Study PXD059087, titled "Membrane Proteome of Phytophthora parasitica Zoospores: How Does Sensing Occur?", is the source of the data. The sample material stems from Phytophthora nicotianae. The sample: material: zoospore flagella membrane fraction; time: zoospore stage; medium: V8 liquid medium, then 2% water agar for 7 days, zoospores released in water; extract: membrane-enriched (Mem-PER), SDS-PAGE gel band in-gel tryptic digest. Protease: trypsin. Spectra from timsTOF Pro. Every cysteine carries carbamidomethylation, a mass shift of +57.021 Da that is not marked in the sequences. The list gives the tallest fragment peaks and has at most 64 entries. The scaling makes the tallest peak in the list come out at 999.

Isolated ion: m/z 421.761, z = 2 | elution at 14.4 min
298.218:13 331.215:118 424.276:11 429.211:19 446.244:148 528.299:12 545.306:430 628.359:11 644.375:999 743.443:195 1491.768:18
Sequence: VVVVDGVR
P(correct): 0.99
Next best: none close
Mods: none
Monoisotopic mass: 841.5022 Da
Matched intensity: 97%
Backbone bonds with an ion: 5 of 7
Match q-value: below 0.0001
Order taken from the database: G6-R8
Fragment assignments: b3+ 298.218 | y3+ 331.215 | y4-NH3+ 429.211 | y4+ 446.244 | y5+ 545.306 | y6+ 644.375 | y7+ 743.443